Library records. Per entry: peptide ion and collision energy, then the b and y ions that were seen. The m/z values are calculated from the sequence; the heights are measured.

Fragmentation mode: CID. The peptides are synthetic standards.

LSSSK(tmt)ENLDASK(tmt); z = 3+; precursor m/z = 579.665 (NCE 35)
201.123 10 b2
366.726 10 b5^2+
375.187 20 b4
376.276 250 y1
381.732 20 y5^2+
431.248 20 b6^2+
438.753 30 y6^2+
463.308 629 y2
488.269 150 b7^2+
503.274 20 y7^2+
534.345 609 y3
544.811 330 b8^2+
602.325 320 b9^2+
637.843 170 b10^2+
649.372 999 y4
681.359 110 b11^2+
681.903 40 y8^2+
725.419 100 y9^2+
732.445 60 b5
762.456 200 y5
768.935 110 y10^2+
812.451 20 y11^2+
861.488 60 b6
876.499 40 y6
975.531 30 b7
1005.541 30 y7

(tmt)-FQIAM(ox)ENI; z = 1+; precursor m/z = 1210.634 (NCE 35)
377.239 130 b1
505.297 569 b2
593.260 20 y5
618.381 659 b3
689.418 899 b4
706.344 20 y6
834.403 60 y7
836.454 310 b5
965.496 999 b6
1079.539 899 b7

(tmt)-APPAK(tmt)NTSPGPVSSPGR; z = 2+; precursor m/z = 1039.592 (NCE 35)
329.193 10 y3
416.225 20 y4
503.257 10 y5
699.378 10 y7
756.400 30 y8
788.467 20 b12^2+
792.439 20 y14^2+
831.983 20 b13^2+
840.965 30 y15^2+
853.453 70 y9
875.499 50 b14^2+
889.492 999 y16^2+
923.608 30 b5
924.025 30 b15^2+
940.485 50 y10
952.536 20 b16^2+
1138.698 20 b7
1155.575 20 y12
1225.730 50 b8
1379.805 10 b10
1662.958 10 b13
1680.923 30 y15
1777.976 140 y16

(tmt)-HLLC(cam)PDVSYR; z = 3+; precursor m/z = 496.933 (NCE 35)
213.111 70 y3^2+
240.660 20 b2^2+
297.202 100 b3^2+
338.182 20 y2
367.229 100 b1
368.685 519 y6^2+
377.218 949 b4^2+
425.214 100 y3
448.700 400 y7^2+
480.313 230 b2
483.257 130 b6^2+
505.242 30 y8^2+
524.283 140 y4
532.792 20 b7^2+
561.784 10 y9^2+
593.397 609 b3
639.310 80 y5
657.839 10 b9^2+
736.362 999 y6
753.428 260 b4
896.393 150 y7

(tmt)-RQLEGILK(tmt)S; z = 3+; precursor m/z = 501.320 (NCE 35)
193.639 48 b1^2+
257.669 79 b2^2+
314.211 111 b3^2+
345.242 48 y4^2+
373.752 16 y5^2+
378.732 618 b4^2+
386.271 159 b1
407.243 476 b5^2+
438.274 48 y6^2+
463.308 999 y2
494.816 16 y7^2+
520.327 333 b7^2+
558.845 32 y8^2+
576.392 697 y3
627.414 32 b3
689.476 95 y4
698.956 32 b8^2+
746.497 365 y5
756.457 63 b4
813.478 79 b5
875.540 32 y6
926.562 79 b6
1039.646 32 b7

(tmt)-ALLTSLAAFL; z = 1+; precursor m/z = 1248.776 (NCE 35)
414.291 20 b2
527.375 40 b3
628.423 40 b4
715.455 60 b5
828.539 110 b6
899.576 280 b7
970.613 420 b8
1117.682 999 b9

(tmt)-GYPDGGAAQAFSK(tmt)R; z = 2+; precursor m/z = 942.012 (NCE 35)
287.192 41 b1
450.255 204 b2
532.377 10 y2
611.349 479 y10^2+
619.409 41 y3
662.335 775 b4
717.389 112 y12^2+
719.356 31 b5
766.477 51 y4
776.378 20 b6
798.920 51 y13^2+
837.514 102 y5
847.415 51 b7
854.957 112 b13^2+
918.452 61 b8
965.573 31 y6
1036.610 41 y7
1046.510 51 b9
1107.647 20 y8
1117.548 51 b10
1164.669 31 y9
1221.690 999 y10
1264.616 41 b11
1336.717 20 y11
1351.648 10 b12
1433.770 326 y12
1596.833 31 y13
1708.906 71 b13

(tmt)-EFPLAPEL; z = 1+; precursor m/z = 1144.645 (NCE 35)
358.197 30 y3
359.213 80 b1
429.234 20 y4
506.281 310 b2
603.334 120 b3
639.371 70 y6
716.418 559 b4
786.440 100 y7
787.455 999 b5
884.508 20 b6
1013.551 180 b7

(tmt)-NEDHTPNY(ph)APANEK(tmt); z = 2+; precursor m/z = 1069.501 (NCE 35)
344.213 80 b1
376.276 130 y1
473.256 140 b2
505.318 60 y2
588.283 999 b3
619.361 110 y3
690.398 30 y4
707.334 40 y10^2+
724.806 30 b10^2+
725.342 300 b4
775.864 30 y11^2+
787.451 679 y5
817.346 30 b12^2+
826.389 609 b5
833.377 40 y12^2+
858.488 330 y6
881.867 40 b13^2+
897.898 50 y13^2+
923.442 40 b6
1037.485 270 b7
1101.518 60 y7
1215.561 230 y8
1280.515 150 b8
1312.614 799 y9
1351.552 250 b9
1413.661 200 y10
1519.642 60 b11
1550.720 559 y11
1633.685 40 b12
1665.747 70 y12
1762.727 80 b13

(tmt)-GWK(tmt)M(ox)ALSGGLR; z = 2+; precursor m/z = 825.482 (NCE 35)
287.192 48 b1
301.685 48 y6^2+
345.224 95 y3
402.246 238 y4
473.271 190 b2
489.278 428 y5
581.346 48 b6^2+
589.350 238 y9^2+
602.362 238 y6
624.862 428 b7^2+
653.373 190 b8^2+
673.399 285 y7
681.884 285 b9^2+
738.426 904 b10^2+
830.529 190 b3
977.564 95 b4
1048.601 48 b5
1161.685 428 b6
1177.693 95 y9
1248.718 238 b7
1305.739 48 b8
1362.760 48 b9
1363.772 48 y10
1475.844 999 b10